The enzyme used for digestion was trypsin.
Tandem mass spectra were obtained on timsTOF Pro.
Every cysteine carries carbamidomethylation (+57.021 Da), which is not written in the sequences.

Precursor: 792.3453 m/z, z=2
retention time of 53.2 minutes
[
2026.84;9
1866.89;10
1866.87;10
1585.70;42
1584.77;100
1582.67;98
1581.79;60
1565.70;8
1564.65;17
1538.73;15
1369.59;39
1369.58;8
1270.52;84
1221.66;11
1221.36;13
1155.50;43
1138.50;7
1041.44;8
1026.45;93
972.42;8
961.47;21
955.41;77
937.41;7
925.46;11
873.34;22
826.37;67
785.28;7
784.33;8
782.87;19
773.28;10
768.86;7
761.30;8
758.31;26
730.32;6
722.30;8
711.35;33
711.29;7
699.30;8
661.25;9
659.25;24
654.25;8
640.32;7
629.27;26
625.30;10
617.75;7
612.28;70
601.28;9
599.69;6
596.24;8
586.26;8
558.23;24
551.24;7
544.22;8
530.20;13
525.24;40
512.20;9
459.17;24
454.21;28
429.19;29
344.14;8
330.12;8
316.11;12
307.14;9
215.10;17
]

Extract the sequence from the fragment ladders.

Precursor record: m/z 792.3453 | charge 2+ | neutral mass 1582.676 Da.

From the C-terminus, the y series, with water plus one proton (19.018) as its origin:
y2 307.14: +288.12 = possibly C(+57.02) + K (order not shown)
y3 454.21: +147.07 = F
y4 525.24: +71.03 = A
y5 612.28: +87.04 = S
y6 711.35: +99.07 = V
y7 826.37: +115.02 = D
y8 955.41: +129.04 = E
y9 1026.45: +71.04 = A
y10 1155.50: +129.05 = E
y11 1270.52: +115.02 = D
y12 1369.59: +99.07 = V
What remains between the final y ion and the whole peptide (MH+)? 214.09 = possibly D + V (order not shown)

b series, read from the N-terminus, starting from a proton (1.007):
b(n) 429.19: +428.18 = a gap that this step does not resolve
b(n) 558.23: +129.04 = E
b(n) 629.27: +71.04 = A
b(n) 758.31: +129.04 = E
b(n) 873.34: +115.03 = D
b(n) 972.42: +99.08 = V

These singly charged ions give only part of the sequence: [214.09 Da]VDEAEDVSAF[288.12 Da].

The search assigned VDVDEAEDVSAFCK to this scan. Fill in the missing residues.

The gap of 214.09 is VD, calculated 214.095.
The gap of 288.12 is C(+57.02)K, calculated 288.126.
Calculated mass 1582.682 Da; observed 1582.676 Da.

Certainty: confident
Peak labels: [(307.14, "y2"), (316.11, "int. DEA"), (330.12, "int. DVD"), (344.14, "int. VDE"), (429.19, "b4"), (454.21, "y3"), (459.17, "int. DVDE"), (525.24, "y4"), (558.23, "b5"), (601.28, "a6"), (612.28, "y5"), (629.27, "b6"), (711.35, "y6"), (730.32, "a7"), (758.31, "b7"), (826.37, "y7"), (873.34, "b8"), (937.41, "y8-H2O"), (955.41, "y8"), (972.42, "b9"), (1026.45, "y9"), (1041.44, "b10-H2O"), (1155.50, "y10"), (1270.52, "y11"), (1369.59, "y12")]